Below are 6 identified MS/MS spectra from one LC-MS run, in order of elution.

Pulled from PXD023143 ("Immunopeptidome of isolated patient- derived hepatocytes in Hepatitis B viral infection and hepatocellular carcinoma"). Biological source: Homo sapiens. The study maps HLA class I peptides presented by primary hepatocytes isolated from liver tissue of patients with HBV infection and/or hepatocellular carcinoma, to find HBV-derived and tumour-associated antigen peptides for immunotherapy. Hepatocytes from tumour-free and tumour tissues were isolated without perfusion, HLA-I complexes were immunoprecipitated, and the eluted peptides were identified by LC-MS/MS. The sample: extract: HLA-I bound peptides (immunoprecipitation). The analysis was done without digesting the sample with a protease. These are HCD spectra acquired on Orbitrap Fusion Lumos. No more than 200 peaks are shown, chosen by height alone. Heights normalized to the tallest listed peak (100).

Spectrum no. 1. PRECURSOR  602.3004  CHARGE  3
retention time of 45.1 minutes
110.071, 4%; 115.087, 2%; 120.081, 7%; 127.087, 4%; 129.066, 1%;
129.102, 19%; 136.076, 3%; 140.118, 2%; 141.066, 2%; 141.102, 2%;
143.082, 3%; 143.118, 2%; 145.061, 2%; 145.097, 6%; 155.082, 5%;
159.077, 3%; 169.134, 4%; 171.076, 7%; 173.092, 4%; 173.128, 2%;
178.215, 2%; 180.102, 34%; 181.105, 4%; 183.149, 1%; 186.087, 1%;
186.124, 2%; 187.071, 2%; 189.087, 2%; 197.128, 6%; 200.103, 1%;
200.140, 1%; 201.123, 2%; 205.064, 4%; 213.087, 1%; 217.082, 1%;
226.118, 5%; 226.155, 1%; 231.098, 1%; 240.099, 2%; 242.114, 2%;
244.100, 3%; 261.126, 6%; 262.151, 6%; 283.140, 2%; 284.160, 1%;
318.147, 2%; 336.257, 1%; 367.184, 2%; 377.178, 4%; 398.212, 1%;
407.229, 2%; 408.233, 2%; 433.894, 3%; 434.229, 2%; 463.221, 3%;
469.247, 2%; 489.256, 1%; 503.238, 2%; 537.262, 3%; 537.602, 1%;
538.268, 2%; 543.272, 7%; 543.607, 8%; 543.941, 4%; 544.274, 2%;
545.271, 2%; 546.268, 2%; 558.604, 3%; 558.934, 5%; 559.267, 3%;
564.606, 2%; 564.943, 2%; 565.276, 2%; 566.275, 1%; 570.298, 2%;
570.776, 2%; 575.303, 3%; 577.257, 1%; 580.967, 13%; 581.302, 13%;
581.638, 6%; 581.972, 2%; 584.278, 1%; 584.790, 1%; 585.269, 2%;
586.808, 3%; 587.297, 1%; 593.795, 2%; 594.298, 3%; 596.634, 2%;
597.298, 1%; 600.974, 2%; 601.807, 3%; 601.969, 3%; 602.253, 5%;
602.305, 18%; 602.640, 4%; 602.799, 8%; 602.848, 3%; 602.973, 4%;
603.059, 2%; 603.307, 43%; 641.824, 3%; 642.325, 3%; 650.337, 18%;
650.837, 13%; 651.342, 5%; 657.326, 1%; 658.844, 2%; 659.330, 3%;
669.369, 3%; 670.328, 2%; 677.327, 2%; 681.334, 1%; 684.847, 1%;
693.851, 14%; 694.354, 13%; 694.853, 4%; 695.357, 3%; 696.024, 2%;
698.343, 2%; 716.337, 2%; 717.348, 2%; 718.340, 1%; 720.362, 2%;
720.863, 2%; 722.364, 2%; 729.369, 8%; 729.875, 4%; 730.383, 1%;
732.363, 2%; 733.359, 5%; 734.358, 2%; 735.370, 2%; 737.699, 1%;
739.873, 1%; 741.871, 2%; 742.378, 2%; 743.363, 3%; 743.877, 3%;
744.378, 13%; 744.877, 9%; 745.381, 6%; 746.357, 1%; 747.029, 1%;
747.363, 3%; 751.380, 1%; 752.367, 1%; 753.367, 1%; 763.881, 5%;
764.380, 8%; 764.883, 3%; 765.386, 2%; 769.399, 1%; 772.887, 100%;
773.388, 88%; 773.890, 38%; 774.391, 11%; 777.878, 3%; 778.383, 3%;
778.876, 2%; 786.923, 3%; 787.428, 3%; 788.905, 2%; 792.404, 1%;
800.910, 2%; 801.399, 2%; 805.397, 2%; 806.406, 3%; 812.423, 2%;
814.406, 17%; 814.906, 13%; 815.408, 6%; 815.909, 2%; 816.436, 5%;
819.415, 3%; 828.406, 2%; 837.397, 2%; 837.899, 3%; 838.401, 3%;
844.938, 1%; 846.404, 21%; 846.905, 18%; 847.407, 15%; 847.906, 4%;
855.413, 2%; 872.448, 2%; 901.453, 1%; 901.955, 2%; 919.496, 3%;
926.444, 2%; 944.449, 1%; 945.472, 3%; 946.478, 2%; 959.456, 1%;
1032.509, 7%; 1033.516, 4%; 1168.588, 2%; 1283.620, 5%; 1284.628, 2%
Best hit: IM(+15.99)GTSPLQIDRAEDRS
Chance of being right: 99%
Competing matches: none close
Labelled peaks:
- 141.07: int GT-18
- 159.08: int GT
- 171.08: int TS-18
- 189.09: int TS
- 197.13: b2-64
- 205.06: int M(+15.99)G
- 261.13: b2
- 262.15: y2
- 318.15: b3
- 367.18: y6^2+
- 377.18: y3
- 545.27: y9^2+
- 564.61: y15^3+
- 564.94: y15^3+ 13C
- 565.28: y15^3+ 13C2
- 577.26: y5
- 580.97: p-64^3+
- 581.30: p-64^3+ 13C
- 581.64: p-64^3+ 13C2
- 581.97: p-64^3+ 13C3
- 585.27: b6-18
- 641.82: b12-17^2+
- 642.33: b12-17^2+ 13C
- 650.34: b12^2+
- 650.84: b12^2+ 13C
- 651.34: b12^2+ 13C2
- 684.85: y12-18^2+
- 693.85: y12^2+
- 694.35: y12^2+ 13C
- 694.85: y12^2+ 13C2
- 695.36: y12^2+ 13C3
- 716.34: y6-17
- 733.36: y6
- 734.36: y6 13C
- 735.37: y13-18^2+
- 744.38: y13^2+
- 744.88: y13^2+ 13C
- 745.38: y13^2+ 13C2
- 763.88: y14-18^2+
- 764.38: y14-17^2+
- 764.88: y14-17^2+ 13C
- 765.39: y14-17^2+ 13C2
- 772.89: y14^2+
- 773.39: y14^2+ 13C
- 773.89: y14^2+ 13C2
- 774.39: y14^2+ 13C3
- 814.41: y15-64^2+
- 814.91: y15-64^2+ 13C
- 815.41: y15-64^2+ 13C2
- 815.91: y15-64^2+ 13C3
- 837.40: y15-18^2+
- 837.90: y15-17^2+
- 838.40: y15-17^2+ 13C
- 846.40: y15^2+
- 846.91: y15^2+ 13C
- 847.41: y15^2+ 13C2
- 847.91: y15^2+ 13C3
- 944.45: y8-17

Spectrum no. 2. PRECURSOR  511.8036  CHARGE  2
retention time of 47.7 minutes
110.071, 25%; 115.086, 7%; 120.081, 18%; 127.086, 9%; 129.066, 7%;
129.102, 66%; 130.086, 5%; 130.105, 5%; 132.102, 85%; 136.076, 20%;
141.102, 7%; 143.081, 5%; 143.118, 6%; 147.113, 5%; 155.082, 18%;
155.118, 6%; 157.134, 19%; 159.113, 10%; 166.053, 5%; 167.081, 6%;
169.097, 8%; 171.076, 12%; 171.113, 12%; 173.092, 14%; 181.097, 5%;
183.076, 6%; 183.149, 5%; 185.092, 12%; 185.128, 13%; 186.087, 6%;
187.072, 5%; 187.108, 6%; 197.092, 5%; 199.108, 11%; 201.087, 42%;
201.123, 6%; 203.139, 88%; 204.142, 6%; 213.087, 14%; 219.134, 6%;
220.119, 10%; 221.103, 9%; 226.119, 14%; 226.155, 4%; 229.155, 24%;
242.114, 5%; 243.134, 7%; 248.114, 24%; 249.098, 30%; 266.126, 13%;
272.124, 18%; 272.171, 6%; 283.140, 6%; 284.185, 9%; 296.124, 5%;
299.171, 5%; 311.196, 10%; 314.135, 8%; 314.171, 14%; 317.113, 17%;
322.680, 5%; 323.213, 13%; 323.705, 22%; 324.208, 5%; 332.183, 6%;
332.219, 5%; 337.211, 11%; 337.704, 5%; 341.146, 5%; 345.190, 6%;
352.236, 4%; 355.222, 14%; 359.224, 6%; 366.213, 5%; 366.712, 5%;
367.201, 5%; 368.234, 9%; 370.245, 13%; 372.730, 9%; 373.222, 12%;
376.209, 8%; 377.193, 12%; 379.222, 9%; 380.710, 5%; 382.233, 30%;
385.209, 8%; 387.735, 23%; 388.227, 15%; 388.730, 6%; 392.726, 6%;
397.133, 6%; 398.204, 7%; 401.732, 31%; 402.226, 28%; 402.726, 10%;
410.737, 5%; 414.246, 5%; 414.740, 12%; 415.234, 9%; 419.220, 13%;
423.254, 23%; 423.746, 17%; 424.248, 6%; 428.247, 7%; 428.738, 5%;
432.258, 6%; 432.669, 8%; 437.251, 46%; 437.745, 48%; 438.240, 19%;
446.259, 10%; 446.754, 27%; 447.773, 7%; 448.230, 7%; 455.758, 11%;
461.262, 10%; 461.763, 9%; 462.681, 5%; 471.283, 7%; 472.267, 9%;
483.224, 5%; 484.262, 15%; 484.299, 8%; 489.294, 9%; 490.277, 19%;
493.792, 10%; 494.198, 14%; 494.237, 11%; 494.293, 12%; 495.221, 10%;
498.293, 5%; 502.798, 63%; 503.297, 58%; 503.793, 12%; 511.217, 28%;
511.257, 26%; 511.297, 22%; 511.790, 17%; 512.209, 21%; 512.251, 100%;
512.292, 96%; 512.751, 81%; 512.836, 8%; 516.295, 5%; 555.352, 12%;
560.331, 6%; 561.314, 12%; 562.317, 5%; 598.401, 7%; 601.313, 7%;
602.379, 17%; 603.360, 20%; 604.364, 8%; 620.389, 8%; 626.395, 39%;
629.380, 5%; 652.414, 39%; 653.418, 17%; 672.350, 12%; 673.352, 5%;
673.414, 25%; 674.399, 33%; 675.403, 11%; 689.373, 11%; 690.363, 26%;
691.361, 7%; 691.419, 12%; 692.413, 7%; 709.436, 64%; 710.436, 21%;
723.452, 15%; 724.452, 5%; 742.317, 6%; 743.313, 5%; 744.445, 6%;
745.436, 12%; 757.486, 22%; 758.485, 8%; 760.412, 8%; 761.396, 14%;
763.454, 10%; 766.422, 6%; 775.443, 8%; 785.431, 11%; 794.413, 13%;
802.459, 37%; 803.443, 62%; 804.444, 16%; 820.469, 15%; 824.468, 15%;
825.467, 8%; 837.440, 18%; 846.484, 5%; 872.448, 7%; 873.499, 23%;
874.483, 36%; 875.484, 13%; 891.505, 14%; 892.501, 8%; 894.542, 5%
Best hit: QHKLLAEAL
Chance of being right: 99%
Competing matches: none close
Labelled peaks:
- 110.07: imm H
- 132.10: y1
- 173.09: int AE-28
- 183.08: int AE-18
- 185.13: y2-18
- 201.09: int AE
- 203.14: y2
- 204.14: y2 13C
- 248.11: b2-18
- 249.10: b2-17
- 266.13: b2
- 272.12: int AEA
- 314.17: y3-18
- 332.18: y3
- 337.21: b6-18^2+
- 337.70: b6-17^2+
- 376.21: b3-18
- 377.19: b3-17
- 385.21: y4-18
- 401.73: b7-18^2+
- 402.23: b7-17^2+
- 402.73: b7-17^2+ 13C
- 410.74: b7^2+
- 437.25: b8-18^2+
- 437.75: b8-17^2+
- 446.26: b8^2+
- 447.77: y8^2+
- 489.29: b4-18
- 490.28: b4-17
- 498.29: y5-18
- 502.80: p-18^2+
- 503.30: p-18^2+ 13C
- 602.38: b5-18
- 603.36: b5-17
- 604.36: b5-17 13C
- 620.39: b5
- 673.41: b6-18
- 674.40: b6-17
- 675.40: b6-17 13C
- 691.42: b6
- 757.49: y7
- 758.49: y7 13C
- 802.46: b7-18
- 803.44: b7-17
- 804.44: b7-17 13C
- 820.47: b7
- 873.50: b8-18
- 874.48: b8-17
- 875.48: b8-17 13C
- 891.51: b8
- 892.50: b8 13C
- 894.54: y8

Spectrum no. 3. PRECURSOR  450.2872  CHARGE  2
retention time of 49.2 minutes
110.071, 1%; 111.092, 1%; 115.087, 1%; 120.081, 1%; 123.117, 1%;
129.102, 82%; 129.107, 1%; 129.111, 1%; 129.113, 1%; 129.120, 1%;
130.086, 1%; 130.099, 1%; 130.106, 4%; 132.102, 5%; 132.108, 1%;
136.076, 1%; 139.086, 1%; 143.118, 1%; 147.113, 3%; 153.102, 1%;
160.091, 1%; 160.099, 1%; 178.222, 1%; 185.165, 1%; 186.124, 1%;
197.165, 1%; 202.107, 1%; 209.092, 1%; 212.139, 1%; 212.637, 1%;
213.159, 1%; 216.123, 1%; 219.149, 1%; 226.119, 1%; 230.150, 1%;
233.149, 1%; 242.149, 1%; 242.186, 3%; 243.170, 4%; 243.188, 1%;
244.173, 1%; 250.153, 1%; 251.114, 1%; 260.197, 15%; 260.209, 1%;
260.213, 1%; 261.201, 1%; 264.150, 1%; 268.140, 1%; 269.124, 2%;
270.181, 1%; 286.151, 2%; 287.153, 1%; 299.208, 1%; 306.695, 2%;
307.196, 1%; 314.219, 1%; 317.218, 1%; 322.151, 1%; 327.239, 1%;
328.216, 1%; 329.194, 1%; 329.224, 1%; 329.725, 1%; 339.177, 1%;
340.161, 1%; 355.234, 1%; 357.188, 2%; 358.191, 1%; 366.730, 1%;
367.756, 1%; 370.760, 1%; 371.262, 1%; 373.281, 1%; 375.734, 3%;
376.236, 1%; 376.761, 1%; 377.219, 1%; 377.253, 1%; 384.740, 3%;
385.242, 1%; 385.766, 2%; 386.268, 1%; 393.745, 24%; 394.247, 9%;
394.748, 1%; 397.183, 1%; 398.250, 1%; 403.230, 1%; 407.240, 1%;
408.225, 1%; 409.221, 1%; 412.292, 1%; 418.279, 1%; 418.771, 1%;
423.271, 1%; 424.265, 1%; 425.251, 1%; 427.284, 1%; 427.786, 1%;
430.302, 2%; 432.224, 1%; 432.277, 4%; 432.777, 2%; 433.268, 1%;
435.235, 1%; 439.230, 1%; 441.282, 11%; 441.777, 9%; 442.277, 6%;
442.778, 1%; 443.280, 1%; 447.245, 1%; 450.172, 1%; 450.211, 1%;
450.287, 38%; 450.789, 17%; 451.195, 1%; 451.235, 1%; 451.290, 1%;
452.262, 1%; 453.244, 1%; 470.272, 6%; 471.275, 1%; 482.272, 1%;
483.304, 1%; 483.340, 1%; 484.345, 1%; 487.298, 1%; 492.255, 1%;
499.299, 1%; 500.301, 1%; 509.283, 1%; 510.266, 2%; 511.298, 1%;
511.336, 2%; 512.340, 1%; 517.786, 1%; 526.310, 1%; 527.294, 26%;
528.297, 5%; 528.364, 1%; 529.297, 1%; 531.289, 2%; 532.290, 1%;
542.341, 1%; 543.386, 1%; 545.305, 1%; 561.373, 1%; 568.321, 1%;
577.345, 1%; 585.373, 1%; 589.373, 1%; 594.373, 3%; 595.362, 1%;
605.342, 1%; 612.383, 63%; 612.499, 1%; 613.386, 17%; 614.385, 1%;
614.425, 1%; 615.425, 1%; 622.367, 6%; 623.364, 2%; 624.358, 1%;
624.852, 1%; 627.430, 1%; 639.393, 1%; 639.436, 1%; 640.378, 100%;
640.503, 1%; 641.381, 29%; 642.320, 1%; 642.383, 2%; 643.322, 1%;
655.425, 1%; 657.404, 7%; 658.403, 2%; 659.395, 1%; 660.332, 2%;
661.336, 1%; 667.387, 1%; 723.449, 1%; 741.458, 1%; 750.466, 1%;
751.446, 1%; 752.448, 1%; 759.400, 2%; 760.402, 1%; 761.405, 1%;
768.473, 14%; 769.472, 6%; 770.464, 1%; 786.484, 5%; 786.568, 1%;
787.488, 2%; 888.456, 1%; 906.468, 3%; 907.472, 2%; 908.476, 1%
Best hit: ERAIGLKL
Chance of being right: 99%
Competing matches: none close
Labelled peaks:
- 129.11: imm R
- 132.10: y1
- 242.15: int AIG
- 242.19: y2-18
- 243.17: y2-17
- 243.19: y2-18 13C
- 244.17: y2-17 13C
- 260.20: y2
- 261.20: y2 13C
- 264.15: b5^2+
- 268.14: b2-18
- 269.12: b2-17
- 286.15: b2
- 287.15: b2 13C
- 299.21: int GLK
- 329.19: a3
- 339.18: b3-18
- 340.16: b3-17
- 355.23: int AIGL
- 357.19: b3
- 358.19: b3 13C
- 373.28: y3
- 375.73: b7-18^2+
- 376.24: b7-18^2+ 13C
- 377.25: y7-17^2+
- 384.74: b7^2+
- 385.24: b7^2+ 13C
- 385.77: y7^2+
- 386.27: y7^2+ 13C
- 398.25: int RAIG
- 412.29: y4-18
- 430.30: y4
- 441.28: p-18^2+
- 441.78: p-17^2+
- 442.28: a4
- 443.28: a4 13C
- 450.29: p^2+
- 450.79: p^2+ 13C
- 451.29: p^2+ 13C2
- 452.26: b4-18
- 453.24: b4-17
- 470.27: b4
- 471.28: b4 13C
- 499.30: a5
- 500.30: a5 13C
- 509.28: b5-18
- 510.27: b5-17
- 527.29: b5
- 528.30: b5 13C
- 529.30: b5 13C2
- 543.39: y5
- 612.38: a6
- 613.39: a6 13C
- 614.39: a6 13C2
- 614.43: y6
- 615.43: y6 13C
- 622.37: b6-18
- 640.38: b6
- 641.38: b6 13C
- 642.38: b6 13C2
- 750.47: b7-18
- 751.45: b7-17
- 752.45: b7-17 13C
- 768.47: b7
- 769.47: b7 13C

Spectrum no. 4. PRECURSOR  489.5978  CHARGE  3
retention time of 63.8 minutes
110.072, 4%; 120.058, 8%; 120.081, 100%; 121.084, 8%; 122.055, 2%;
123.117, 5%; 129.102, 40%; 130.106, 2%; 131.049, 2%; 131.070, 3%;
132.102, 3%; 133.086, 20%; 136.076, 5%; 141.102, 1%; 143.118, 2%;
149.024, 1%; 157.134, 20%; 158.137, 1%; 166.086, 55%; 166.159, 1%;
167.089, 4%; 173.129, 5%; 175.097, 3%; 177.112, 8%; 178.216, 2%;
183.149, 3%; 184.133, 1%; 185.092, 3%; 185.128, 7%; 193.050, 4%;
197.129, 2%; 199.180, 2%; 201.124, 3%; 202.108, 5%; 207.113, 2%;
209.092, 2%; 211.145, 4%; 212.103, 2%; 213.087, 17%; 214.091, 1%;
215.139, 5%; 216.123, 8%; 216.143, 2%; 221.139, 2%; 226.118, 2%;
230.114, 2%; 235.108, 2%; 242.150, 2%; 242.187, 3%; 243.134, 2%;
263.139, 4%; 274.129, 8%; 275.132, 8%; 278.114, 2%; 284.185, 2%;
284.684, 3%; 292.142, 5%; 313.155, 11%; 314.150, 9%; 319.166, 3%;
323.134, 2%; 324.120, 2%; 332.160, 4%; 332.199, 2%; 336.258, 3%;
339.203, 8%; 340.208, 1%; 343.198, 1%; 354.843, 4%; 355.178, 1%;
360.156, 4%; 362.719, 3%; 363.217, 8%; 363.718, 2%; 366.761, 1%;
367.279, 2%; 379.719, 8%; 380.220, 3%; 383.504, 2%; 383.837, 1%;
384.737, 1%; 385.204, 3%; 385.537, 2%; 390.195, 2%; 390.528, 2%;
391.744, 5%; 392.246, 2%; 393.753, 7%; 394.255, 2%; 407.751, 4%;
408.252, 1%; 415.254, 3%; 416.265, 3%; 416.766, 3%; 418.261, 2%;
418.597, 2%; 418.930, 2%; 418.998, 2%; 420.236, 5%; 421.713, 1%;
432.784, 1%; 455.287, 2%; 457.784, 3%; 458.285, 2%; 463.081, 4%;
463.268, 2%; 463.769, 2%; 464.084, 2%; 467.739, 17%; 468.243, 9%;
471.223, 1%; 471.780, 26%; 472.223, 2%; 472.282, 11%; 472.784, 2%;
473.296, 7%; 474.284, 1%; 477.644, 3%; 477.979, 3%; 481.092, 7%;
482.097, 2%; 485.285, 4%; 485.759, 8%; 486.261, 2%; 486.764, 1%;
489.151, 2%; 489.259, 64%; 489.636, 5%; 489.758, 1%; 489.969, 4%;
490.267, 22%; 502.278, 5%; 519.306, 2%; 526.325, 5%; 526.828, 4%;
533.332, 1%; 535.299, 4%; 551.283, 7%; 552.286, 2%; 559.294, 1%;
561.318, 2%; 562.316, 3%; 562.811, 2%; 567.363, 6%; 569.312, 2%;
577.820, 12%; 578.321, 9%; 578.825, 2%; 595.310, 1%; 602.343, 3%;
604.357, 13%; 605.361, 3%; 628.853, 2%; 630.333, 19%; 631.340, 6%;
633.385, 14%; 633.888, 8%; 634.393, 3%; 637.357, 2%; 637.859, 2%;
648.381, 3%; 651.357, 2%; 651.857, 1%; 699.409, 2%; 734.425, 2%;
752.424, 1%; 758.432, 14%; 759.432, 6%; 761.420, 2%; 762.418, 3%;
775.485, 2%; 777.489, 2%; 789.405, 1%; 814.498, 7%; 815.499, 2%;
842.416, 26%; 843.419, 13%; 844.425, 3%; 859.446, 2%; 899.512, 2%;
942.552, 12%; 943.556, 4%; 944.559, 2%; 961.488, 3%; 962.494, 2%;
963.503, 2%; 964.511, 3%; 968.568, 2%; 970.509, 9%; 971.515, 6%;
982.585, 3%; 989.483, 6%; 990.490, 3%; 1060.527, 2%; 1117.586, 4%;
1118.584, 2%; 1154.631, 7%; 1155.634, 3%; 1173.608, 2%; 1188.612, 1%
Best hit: AIKPGHPLQPDFF
Chance of being right: 99%
Competing matches: none close
Labelled peaks:
- 110.07: imm H
- 120.08: imm F
- 121.08: imm F 13C
- 157.13: a2
- 158.14: a2 13C
- 166.09: y1
- 167.09: y1 13C
- 185.13: b2
- 197.13: b4-17^2+
- 292.14: int PGH
- 313.16: y2
- 339.20: int PLQ
- 340.21: int PLQ 13C
- 360.16: int PDF
- 407.75: b8^2+
- 408.25: b8^2+ 13C
- 420.24: int KPGH
- 463.27: b9-17^2+
- 463.77: b9-17^2+ 13C
- 471.78: b9^2+
- 472.28: b9^2+ 13C
- 472.78: b9^2+ 13C2
- 502.28: int PGHPL
- 551.28: int PLQPD
- 552.29: int PLQPD 13C
- 569.31: b11-17^2+
- 577.82: b11^2+
- 578.32: b11^2+ 13C
- 578.83: b11^2+ 13C2
- 604.36: b6
- 605.36: b6 13C
- 630.33: int PGHPLQ
- 631.34: int PGHPLQ 13C
- 651.36: b12^2+
- 651.86: b12^2+ 13C
- 814.50: b8
- 815.50: b8 13C
- 942.55: b9
- 943.56: b9 13C
- 944.56: b9 13C2
- 1154.63: b11
- 1155.63: b11 13C

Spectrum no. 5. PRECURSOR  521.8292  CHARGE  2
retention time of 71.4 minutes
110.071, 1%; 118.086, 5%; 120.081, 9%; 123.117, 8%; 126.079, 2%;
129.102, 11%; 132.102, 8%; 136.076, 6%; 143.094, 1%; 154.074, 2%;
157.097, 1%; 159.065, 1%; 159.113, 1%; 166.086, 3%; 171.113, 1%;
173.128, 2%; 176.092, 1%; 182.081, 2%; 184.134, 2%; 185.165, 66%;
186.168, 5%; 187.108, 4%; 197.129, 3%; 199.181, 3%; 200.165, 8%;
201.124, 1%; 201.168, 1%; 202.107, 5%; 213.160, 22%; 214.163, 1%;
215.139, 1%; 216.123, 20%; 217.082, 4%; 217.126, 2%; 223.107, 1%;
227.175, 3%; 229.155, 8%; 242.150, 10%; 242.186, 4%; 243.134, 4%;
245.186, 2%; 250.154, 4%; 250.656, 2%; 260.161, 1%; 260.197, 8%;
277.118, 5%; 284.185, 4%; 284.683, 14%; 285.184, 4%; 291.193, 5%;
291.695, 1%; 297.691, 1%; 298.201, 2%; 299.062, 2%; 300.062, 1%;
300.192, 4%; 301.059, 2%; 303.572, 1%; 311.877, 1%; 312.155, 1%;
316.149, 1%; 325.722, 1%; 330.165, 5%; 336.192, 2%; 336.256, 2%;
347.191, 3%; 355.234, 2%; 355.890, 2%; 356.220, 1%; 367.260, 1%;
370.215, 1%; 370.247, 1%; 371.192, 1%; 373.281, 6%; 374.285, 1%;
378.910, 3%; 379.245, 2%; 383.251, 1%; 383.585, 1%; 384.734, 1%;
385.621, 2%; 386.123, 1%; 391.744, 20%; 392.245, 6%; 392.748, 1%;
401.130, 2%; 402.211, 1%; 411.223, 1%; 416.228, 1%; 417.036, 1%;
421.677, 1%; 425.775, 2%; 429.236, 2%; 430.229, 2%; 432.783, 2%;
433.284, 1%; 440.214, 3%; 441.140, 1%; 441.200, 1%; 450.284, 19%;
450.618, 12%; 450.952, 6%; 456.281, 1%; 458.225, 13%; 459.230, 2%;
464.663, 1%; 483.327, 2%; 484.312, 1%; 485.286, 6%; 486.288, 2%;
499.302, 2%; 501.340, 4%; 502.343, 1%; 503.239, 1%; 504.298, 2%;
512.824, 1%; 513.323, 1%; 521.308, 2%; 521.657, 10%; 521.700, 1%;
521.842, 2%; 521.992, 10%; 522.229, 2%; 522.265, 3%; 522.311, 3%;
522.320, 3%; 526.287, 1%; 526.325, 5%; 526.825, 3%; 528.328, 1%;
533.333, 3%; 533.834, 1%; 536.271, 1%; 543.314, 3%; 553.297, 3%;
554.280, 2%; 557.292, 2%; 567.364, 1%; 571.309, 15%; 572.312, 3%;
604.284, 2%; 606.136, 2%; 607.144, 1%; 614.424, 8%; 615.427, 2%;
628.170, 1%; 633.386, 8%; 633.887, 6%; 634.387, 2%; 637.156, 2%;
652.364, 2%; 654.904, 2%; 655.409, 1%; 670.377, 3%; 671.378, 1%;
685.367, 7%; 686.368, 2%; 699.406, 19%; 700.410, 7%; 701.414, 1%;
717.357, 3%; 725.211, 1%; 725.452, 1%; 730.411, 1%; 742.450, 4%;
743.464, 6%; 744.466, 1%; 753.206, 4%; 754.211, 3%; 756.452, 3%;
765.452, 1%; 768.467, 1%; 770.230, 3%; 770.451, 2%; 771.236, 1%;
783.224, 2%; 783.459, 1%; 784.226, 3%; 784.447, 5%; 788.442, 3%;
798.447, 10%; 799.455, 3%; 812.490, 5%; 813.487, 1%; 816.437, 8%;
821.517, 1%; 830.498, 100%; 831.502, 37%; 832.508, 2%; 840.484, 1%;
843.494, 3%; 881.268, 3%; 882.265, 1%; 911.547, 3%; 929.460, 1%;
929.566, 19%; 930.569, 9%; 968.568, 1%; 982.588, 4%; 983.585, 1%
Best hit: IVSELQLKL
Chance of being right: 99%
Competing matches: none close
Labelled peaks:
- 132.10: y1
- 185.17: a2
- 186.17: a2 13C
- 213.16: b2
- 214.16: b2 13C
- 242.19: y2-18
- 260.20: y2
- 300.19: b3
- 312.16: int SEL-18
- 316.15: int VSE
- 330.17: int SEL
- 355.23: int LQL
- 370.25: int QLK
- 371.19: int ELQ
- 373.28: y3
- 374.29: y3 13C
- 411.22: b4-18
- 429.24: b4
- 456.28: b8^2+
- 458.23: int SELQ
- 459.23: int SELQ 13C
- 483.33: y4-18
- 484.31: y4-17
- 501.34: y4
- 502.34: y4 13C
- 512.82: p-18^2+
- 513.32: p-18^2+ 13C
- 614.42: y5
- 615.43: y5 13C
- 652.36: b6-18
- 670.38: b6
- 671.38: b6 13C
- 725.45: y6-18
- 743.46: y6
- 744.47: y6 13C
- 765.45: b7-18
- 783.46: b7
- 812.49: y7-18
- 813.49: y7-18 13C
- 830.50: y7
- 831.50: y7 13C
- 832.51: y7 13C2
- 929.57: y8
- 930.57: y8 13C

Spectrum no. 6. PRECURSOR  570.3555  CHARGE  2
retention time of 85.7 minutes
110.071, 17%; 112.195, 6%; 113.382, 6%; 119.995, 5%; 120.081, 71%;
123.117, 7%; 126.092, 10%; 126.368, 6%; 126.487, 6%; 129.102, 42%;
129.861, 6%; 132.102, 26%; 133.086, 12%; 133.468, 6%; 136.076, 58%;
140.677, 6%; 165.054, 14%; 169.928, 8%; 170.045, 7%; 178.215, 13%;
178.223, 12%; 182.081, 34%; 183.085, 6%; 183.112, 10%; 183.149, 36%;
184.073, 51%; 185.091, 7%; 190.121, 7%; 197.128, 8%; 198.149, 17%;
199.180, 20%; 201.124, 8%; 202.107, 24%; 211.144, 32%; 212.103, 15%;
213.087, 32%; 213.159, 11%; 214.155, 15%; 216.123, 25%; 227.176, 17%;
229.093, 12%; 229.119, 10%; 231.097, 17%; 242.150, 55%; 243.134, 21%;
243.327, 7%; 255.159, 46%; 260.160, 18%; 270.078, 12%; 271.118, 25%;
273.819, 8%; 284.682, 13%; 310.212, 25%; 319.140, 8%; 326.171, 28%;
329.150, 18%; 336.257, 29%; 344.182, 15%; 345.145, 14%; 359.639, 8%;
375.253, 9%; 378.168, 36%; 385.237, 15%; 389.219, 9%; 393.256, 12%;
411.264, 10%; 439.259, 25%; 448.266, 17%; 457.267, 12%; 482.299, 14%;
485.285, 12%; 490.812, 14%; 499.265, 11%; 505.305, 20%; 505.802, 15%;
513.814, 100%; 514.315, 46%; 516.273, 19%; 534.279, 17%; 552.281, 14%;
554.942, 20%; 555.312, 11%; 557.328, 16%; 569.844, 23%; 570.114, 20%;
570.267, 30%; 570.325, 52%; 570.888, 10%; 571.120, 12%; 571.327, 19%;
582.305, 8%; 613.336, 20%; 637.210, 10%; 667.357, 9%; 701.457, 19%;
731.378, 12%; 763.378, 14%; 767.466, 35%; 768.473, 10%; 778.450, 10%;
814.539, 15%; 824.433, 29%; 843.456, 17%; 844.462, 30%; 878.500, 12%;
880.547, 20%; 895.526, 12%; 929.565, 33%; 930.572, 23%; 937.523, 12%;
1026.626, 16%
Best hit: LPDLTKVIQL
Chance of being right: 99%
Competing matches: none close
Labelled peaks:
- 132.10: y1
- 183.15: a2
- 211.14: b2
- 242.15: y2-18
- 243.13: y2-17
- 260.16: y2
- 326.17: b3
- 439.26: b4
- 505.31: y9-17^2+
- 505.80: y9-17^2+ 13C
- 513.81: y9^2+
- 514.32: y9^2+ 13C
- 555.31: int PDLTK
- 701.46: y6
- 767.47: b7
- 768.47: b7 13C
- 814.54: y7
- 880.55: b8
- 929.57: y8
- 930.57: y8 13C
- 1026.63: y9